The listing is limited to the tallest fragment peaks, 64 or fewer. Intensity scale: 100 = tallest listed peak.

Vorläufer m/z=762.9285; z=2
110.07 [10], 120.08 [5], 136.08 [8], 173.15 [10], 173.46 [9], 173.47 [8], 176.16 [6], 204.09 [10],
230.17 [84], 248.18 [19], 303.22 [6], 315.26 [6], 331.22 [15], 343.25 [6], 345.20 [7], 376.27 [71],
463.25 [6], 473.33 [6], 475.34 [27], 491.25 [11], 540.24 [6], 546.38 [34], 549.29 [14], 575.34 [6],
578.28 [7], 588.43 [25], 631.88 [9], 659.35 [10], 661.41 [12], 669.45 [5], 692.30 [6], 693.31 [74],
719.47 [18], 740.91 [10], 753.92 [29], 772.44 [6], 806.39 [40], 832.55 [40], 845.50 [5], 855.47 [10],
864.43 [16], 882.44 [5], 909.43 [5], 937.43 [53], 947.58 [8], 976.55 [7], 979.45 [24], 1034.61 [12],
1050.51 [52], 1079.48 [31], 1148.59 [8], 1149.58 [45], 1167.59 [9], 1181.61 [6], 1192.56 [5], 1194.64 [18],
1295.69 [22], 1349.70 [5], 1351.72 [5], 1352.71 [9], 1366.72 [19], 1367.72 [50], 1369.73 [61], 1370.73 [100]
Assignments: y1 +K[+229.1629] 376.27 | y2 +V 475.34 | y3 +L 588.43 | y4 +M 719.47 | y5 +L 832.55 | y6 +D 947.58 | y7 +S 1034.61 | y8 +C[+57.0215] 1194.64 | b1 +[+229.1629]-T 331.22 | b2 +C[+57.0215] 491.25 | b3 +S 578.28 | b4 +D 693.31 | b5 +L 806.39 | b6 +M 937.43 | b7 +L 1050.51 | b8 +V 1149.58 | a1 303.22 | a2 463.25 | a6 909.43 | parent-H2O^2 753.92 | cleaved tag 230.17
Sequence: [+229.1629]-TC[+57.0215]SDLMLVK[+229.1629] - 0.99
Elemental formula: C60[13C]8H119N13[15N]2O19S2 | Monoisotopic mass: 1523.8457 Da | Intensity explained: 51% | Backbone bonds with an ion: 8 of 8 | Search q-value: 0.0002 | Taxon: Chaetomium thermophilum

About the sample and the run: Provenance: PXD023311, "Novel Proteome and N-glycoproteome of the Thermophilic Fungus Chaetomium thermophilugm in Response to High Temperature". Material from Thermochaetoides thermophila was analysed. Recorded for this sample: strain: CGMCC 3.17990; material: mycelium; medium: CCM medium; time: 3 days growth; temperature: 30, 50 and 55 °C mixed in one TMT set; fraction: 10. Proteins were proteolysed with trypsin. Acquisition: HCD on Q Exactive Plus.